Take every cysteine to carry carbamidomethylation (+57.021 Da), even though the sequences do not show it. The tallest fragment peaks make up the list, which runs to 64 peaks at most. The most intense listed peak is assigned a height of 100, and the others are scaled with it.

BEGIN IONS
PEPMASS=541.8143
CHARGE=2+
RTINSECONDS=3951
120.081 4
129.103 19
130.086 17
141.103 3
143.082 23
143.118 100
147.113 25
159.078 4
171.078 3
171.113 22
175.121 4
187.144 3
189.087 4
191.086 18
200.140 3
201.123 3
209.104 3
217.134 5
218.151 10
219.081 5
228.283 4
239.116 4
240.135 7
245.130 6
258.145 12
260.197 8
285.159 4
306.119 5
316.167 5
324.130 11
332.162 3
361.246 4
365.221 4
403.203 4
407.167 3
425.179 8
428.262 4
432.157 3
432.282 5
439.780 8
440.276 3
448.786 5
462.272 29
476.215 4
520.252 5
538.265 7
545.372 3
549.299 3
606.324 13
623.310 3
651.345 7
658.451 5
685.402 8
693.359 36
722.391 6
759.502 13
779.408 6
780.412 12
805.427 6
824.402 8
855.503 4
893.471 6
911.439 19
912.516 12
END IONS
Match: DAHTLIATLK
Reliability: confident, 99%
PTMs: none
Elemental formula: C48H83N13O15
Calculated mass: 1081.6132 Da
Precursor error: +0.8 ppm
Intensity explained: 29%
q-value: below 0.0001
Observed mass: 1081.614 Da
Assignments: y1 147.113; y1-H2O 129.103; y1-NH3 130.086; y7 759.502; b3 324.130; b4 425.179; y2 260.197; y8-H2O²⁺ 439.780; b6 651.345; b5 538.265; b8-H2O 805.427; b7 722.391; b3-H2O 306.119; b5-H2O 520.252; y4 432.282; y8²⁺ 448.786; y6 658.451; a2 159.078; y3 361.246; y8-NH3²⁺ 440.276; y5 545.372; b4-H2O 407.167

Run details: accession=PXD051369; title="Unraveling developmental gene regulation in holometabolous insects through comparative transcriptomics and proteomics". Material from Bombyx mori was analysed. Experimental condition: material: whole animal; time: pupa, day 3 post-pupation; stage: pupa. Digestion of the proteins employed trypsin. MS2 spectra: HCD, acquired on Orbitrap Exploris 480.